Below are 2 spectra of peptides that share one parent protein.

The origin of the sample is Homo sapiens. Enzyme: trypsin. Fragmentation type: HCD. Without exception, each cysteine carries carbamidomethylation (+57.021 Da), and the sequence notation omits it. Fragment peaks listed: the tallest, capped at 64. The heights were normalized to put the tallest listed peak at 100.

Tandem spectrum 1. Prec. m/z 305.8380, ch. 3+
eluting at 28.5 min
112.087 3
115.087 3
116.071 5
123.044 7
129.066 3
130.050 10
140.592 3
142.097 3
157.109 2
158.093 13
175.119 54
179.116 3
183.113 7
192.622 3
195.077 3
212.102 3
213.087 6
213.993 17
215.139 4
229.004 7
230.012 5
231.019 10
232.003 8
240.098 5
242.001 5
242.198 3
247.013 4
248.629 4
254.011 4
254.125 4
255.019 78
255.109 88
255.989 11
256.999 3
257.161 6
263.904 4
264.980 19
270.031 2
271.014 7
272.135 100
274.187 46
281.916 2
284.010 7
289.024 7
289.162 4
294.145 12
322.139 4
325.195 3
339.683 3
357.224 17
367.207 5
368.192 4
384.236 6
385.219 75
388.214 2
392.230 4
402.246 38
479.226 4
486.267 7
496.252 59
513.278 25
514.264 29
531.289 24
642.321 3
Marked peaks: {"272.14": "b2", "255.11": "b2-17", "385.22": "b3", "496.25": "b4-18", "175.12": "y1", "274.19": "y2", "402.25": "y3", "514.26": "b4", "513.28": "y4-18", "531.29": "y4", "357.22": "a3", "158.09": "y1-17", "486.27": "a4", "257.16": "y2-17", "384.24": "y3-18", "367.21": "b3-18", "368.19": "b3-17", "392.23": "y6-17^2+", "248.63": "b4-18^2+", "254.13": "b2-18", "112.09": "immonium R-17", "642.32": "b5", "157.11": "y1-18"}
First choice: DRIEQVR (99%)

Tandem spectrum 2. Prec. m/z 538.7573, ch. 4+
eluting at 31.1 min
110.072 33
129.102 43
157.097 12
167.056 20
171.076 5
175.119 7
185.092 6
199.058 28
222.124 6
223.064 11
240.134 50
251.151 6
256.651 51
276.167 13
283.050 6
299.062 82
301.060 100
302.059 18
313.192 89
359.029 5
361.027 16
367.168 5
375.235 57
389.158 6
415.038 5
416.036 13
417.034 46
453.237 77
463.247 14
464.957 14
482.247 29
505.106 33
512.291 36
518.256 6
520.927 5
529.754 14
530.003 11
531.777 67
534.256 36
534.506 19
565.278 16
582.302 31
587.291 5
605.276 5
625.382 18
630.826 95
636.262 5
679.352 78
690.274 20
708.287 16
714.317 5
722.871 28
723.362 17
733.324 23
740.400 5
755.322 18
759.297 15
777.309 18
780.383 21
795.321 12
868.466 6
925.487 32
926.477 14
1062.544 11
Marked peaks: {"630.83": "y11^2+", "313.19": "y5^2+", "679.35": "y12^2+", "453.24": "y12^3+", "531.78": "y9^2+", "375.24": "y3", "256.65": "y4^2+", "240.13": "b2-18", "534.26": "precursor-18^4+", "512.29": "y4", "110.07": "immonium H", "925.49": "y8", "582.30": "y10^2+", "482.25": "y13^3+", "722.87": "y13^2+", "780.38": "y14^2+", "690.27": "b6-18", "534.51": "precursor-17^4+", "755.32": "b14-18^2+", "777.31": "b7-18", "625.38": "y5", "708.29": "b6", "463.25": "y8^2+", "276.17": "y2", "157.10": "int SP-28", "795.32": "b7", "1062.54": "y9", "175.12": "y1", "389.16": "b7-18^2+", "868.47": "y7", "251.15": "int IH", "185.09": "int SP", "740.40": "y6"}
First choice: EKM[Oxidation]STDSPPTHGQDIHVTR (99%)

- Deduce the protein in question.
  Spermatogenesis-associated protein 19, mitochondrial (SPATA19, Q7Z5L4).

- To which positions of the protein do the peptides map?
  EKMSTDSPPTHGQDIHVTR (69-87), DRIEQVR (138-144).

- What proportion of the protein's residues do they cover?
  26 of 167 residues; coverage 16%.